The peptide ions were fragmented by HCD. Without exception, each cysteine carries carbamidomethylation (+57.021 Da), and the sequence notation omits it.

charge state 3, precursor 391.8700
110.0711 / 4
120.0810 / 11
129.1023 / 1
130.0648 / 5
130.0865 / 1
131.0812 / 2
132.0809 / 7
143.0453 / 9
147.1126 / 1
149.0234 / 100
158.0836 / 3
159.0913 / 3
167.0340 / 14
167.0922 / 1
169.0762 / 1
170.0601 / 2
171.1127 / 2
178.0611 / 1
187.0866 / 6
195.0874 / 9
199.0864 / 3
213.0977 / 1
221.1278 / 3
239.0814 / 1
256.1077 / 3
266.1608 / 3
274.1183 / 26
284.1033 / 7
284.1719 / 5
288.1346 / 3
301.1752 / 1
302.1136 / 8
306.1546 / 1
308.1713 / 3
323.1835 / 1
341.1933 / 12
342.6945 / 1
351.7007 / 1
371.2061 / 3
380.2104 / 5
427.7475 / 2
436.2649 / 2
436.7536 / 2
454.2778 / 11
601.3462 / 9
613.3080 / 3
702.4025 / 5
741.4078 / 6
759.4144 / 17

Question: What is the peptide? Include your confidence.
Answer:
1. DWIGTFLGHK (confidence 90%)

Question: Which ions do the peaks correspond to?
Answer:
mz,ion
110.07,H immonium
120.08,F immonium
129.10,y1-H2O
130.09,y1-NH3
147.11,y1
159.09,W immonium
167.09,int. GH-CO
171.11,int. IG
195.09,int. GH
266.16,y2-H2O
274.12,a2
284.10,b2-H2O
284.17,y2
301.18,y5²⁺
302.11,b2
308.17,int. LGH
323.18,y3-H2O
341.19,y3
342.69,y6-H2O²⁺
351.70,y6²⁺
371.21,y7-H2O²⁺
380.21,y7²⁺
427.75,y8-H2O²⁺
436.26,y4-H2O
436.75,y8²⁺
454.28,y4
601.35,y5
741.41,y7-H2O
759.41,y7

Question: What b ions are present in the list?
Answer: b2.

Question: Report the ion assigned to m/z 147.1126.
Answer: For m/z 147.1126, the assignment is y1: the last residue (K), charge 1+.

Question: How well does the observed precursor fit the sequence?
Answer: With a calculated m/z of 391.8732, the error comes to -8.2 ppm.

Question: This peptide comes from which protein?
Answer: Serine-threonine kinase receptor-associated protein (STRAP, Q9Y3F4), residues 50 to 59.